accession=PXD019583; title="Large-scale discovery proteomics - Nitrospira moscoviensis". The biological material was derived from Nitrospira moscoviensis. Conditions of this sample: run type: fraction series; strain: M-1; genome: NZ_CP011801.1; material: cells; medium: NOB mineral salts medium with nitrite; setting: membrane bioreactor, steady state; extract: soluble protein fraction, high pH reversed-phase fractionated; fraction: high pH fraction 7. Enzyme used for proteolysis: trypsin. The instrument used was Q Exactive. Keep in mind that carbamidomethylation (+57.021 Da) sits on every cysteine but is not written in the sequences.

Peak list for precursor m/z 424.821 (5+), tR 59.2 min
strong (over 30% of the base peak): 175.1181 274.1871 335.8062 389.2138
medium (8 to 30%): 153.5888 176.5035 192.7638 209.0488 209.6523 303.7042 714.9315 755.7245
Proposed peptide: LKGHVVACPWHDLAFDVR (prob. 0.60)
Observed mass: 2119.069 Da
Labelled peaks:
m/z 175.1181: y1
m/z 274.1871: y2
m/z 389.2138: y3